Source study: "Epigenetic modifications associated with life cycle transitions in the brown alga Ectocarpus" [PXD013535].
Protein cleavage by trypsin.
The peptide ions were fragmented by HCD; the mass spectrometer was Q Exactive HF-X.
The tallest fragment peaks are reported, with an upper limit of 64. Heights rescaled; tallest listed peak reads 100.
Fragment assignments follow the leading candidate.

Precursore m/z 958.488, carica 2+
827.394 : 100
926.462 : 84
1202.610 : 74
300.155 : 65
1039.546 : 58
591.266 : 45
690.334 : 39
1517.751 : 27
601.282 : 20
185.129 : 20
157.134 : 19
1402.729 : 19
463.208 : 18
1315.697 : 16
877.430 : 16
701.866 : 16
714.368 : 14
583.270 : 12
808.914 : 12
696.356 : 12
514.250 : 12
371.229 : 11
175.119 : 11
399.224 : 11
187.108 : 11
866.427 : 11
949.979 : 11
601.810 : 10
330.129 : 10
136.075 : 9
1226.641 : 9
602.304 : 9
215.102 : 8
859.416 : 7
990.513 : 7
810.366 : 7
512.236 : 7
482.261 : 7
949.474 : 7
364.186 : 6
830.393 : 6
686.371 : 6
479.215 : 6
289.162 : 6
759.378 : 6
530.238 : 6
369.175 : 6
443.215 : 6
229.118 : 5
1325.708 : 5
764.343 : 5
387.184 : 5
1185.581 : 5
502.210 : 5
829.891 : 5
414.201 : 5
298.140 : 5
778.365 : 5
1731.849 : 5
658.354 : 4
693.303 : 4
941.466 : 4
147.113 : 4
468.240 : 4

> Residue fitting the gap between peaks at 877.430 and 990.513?
The residue mass of leucine or isoleucine (L/I) is 113.084, which matches the gap of 113.083.

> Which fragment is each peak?
175.119 is y1 +R; 289.162 is y2 +N; 463.208 is y3 +C(+71.04); 591.266 is y4 +Q; 690.334 is y5 +V; 827.394 is y6 +H; 926.462 is y7 +V; 1039.546 is y8 +I; 1202.610 is y9 +Y; 601.810 is y9 2+; 1315.697 is y10 +L; 658.354 is y10 2+; 1402.729 is y11 +S; 701.866 is y11 2+; 1517.751 is y12 +D; 759.378 is y12 2+; 808.914 is y13 2+ +V; 1731.849 is y14 +D; 866.427 is y14 2+; 185.129 is b2 +AL; 300.155 is b3 +D; 399.224 is b4 +V; 514.250 is b5 +D; 601.282 is b6 +S; 714.368 is b7 +L; 877.430 is b8 +Y; 990.513 is b9 +I; 1226.641 is b11 +VH; 1325.708 is b12 +V; 810.366 is y6-NH3; 1185.581 is y9-NH3; 583.270 is b6-H2O; 696.356 is b7-H2O; 859.416 is b8-H2O; 157.134 is a2; 371.229 is a4; 686.371 is a7; 949.474 is parent-H2O 2+; 949.979 is parent-NH3 2+; 187.108 is int DV-CO; 215.102 is int DV; 229.118 is int LD; 330.129 is int DVD; 364.186 is int SLY; 443.215 is int LDVD; 479.215 is int DSLY; 136.075 is imm. Y

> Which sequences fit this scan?
1) ALDVDSLYIVHVQC(+71.04)NR	90%

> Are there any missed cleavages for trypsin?
No missed cleavages.

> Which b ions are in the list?
b2, b3, b4, b5, b6, b7, b8, b9, b11 and b12.

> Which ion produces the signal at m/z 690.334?
m/z 690.334 represents y5, namely the last 5 residues (VQCNR), charge 1+.